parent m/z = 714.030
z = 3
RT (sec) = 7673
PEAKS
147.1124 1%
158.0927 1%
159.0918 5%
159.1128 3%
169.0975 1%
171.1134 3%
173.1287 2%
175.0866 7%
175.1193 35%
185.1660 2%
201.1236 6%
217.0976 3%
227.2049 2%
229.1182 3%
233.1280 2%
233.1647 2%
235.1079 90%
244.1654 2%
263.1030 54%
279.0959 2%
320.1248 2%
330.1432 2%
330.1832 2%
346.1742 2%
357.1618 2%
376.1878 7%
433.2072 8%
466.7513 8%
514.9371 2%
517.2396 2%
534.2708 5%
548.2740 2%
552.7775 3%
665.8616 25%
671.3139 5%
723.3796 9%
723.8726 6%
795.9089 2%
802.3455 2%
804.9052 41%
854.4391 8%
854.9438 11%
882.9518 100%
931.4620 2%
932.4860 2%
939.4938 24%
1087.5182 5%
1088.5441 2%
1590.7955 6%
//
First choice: DFIGVYDLLGDRLEIMDR
Reliability: 0.99
Formula: C95H150N24O30S
From protein: Peptide chain release factor 3 (prfC, A1B0I9)
Protein positions: 179-196
Protein's organism: Paracoccus denitrificans
Measured neutral mass: 2139.068 Da
Marked peaks:
- 158.0927: y1-NH3
- 171.1134: int IG
- 175.1193: y1
- 201.1236: int DL-CO
- 229.1182: int DL
- 235.1079: a2
- 263.1030: b2
- 279.0959: int YD
- 376.1878: b3
- 433.2072: b4
- 466.7513: y7++
- 517.2396: y4-NH3
- 534.2708: y4
- 552.7775: y9++
- 665.8616: y11++
- 723.3796: y12++
- 795.9089: y13-H2O++
- 804.9052: y13++
- 854.4391: y14++
- 854.9438: y14++ 13C
- 882.9518: y15++
- 939.4938: y16++
- 1087.5182: y9-NH3
- 1590.7955: y13-H2O

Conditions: Species of origin: Paracoccus denitrificans PD1222. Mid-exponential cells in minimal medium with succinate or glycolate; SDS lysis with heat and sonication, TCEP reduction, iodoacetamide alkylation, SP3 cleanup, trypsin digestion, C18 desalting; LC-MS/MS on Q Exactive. Proteins were digested with trypsin. Source instrument: Q Exactive.